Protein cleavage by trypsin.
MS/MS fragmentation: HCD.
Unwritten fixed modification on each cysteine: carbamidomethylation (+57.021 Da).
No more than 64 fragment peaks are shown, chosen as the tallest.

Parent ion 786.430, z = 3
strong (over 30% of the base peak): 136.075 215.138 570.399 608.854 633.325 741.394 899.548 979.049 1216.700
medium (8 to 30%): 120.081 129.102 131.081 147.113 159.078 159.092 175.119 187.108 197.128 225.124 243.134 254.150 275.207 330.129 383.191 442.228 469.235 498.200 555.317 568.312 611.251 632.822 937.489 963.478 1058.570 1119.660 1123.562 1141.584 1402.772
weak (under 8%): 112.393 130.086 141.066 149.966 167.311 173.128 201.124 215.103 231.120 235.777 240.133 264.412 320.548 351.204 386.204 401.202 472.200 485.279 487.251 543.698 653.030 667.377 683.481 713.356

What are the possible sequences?
ELGTPSEKIWPGYSELPVVKK
Conf.: very high, 99%

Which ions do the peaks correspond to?
979.049 (y17++), 1216.700 (y11), 608.854 (y11++), 215.138 (a2), 570.399 (y5), 899.548 (y8), 741.394 (internal PSEKIW), 136.075 (imm(Y)), 159.092 (imm(W)), 197.128 (internal PV), 129.102 (y1-H2O), 937.489 (b9-H2O), 1119.660 (y10), 442.228 (internal PSEK), 1141.584 (b10), 243.134 (b2), 1402.772 (y12), 275.207 (y2), 225.124 (b2-H2O), 1123.562 (b10-H2O), 555.317 (internal PSEKI), 383.191 (b4-H2O), 147.113 (y1), 131.081 (internal GT-CO), 159.078 (internal GT), 683.481 (y6), 401.202 (b4), 130.086 (y1-NH3), 141.066 (internal GT-H2O)